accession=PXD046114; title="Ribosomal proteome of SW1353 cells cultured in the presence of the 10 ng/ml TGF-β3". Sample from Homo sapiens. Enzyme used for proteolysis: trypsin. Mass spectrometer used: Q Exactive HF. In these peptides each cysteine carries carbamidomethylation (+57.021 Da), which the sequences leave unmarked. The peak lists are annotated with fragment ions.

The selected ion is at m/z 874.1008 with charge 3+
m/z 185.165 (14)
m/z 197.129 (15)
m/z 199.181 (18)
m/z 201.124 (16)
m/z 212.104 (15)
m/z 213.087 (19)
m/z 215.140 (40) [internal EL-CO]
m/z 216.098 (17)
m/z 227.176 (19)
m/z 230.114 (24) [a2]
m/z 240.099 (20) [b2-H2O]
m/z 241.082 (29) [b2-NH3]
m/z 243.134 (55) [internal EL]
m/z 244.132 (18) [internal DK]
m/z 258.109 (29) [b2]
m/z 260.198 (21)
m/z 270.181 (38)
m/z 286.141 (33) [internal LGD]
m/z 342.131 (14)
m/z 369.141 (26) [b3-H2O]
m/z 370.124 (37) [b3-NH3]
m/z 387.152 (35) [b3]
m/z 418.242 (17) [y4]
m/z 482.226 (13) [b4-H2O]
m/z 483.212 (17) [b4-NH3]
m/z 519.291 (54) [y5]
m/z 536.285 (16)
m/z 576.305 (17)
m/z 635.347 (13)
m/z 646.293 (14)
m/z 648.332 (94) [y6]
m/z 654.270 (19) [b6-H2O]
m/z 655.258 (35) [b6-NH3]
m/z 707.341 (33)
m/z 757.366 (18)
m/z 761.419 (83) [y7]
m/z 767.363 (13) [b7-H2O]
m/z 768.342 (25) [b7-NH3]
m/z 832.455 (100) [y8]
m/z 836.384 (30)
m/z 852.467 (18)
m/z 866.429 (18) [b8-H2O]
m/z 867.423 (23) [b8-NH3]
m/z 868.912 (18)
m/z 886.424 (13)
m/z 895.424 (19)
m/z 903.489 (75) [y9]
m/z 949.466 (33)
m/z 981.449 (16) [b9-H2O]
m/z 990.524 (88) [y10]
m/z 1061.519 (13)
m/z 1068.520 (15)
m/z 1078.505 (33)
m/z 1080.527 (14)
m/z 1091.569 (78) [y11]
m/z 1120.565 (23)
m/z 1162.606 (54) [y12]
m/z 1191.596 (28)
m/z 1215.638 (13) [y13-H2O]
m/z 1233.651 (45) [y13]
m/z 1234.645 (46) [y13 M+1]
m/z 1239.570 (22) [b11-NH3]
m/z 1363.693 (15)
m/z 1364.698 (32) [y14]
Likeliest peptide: QEELGDLVDKEMAATSAAIETATAR
Assignment confidence: very high
Modifications: none | Elemental formula: C108H182N30O43S | Precursor error: +4.1 ppm | Bond coverage: 13 of 24 | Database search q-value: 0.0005 | Source protein: Huntingtin-interacting protein 1 (HIP1, O00291) | Protein positions: 776-800 | Organism: Homo sapiens | Measured neutral mass: 2619.281 Da | Stretches of unproven order: Q1-E2, L4-E11, A22-R25